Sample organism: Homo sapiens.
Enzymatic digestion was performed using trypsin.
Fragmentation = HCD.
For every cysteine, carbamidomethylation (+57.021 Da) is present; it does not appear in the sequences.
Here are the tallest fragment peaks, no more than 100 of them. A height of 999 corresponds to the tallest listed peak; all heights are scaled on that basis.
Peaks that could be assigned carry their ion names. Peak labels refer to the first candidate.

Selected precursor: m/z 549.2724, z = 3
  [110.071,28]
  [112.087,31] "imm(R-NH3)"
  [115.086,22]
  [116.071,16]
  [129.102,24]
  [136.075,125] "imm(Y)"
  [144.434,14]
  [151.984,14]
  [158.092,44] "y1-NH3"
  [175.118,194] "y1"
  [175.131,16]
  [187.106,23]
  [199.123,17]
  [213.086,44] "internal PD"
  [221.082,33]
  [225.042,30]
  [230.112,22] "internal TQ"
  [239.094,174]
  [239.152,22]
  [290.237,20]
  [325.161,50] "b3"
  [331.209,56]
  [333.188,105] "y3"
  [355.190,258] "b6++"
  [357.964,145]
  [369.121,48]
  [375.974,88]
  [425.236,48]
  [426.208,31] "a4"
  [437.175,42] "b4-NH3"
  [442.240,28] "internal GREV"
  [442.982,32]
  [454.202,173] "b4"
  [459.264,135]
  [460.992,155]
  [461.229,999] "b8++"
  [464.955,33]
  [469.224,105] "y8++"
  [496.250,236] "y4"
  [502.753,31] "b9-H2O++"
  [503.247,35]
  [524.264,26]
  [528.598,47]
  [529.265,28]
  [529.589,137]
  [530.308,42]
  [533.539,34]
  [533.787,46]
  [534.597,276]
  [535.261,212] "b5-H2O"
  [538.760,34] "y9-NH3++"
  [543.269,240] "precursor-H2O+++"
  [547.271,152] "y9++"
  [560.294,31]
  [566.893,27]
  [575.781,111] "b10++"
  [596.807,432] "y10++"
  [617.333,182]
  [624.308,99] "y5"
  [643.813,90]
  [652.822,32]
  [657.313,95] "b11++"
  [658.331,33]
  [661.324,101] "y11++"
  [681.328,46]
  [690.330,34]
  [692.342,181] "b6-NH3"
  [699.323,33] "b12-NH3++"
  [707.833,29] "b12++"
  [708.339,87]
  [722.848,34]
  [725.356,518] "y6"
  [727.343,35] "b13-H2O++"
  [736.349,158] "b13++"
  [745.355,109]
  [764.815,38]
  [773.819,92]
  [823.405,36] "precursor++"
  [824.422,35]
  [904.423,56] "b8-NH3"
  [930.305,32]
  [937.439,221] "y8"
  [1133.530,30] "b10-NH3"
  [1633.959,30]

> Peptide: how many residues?
Number of residues: 14.

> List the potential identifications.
{"[Gln->pyro-Glu]-QGREVRPDTQYTGR": 0.99}

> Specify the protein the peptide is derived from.
18S rRNA (guanine-N(7))-methyltransferase (BUD23, O43709), residues 262 to 275.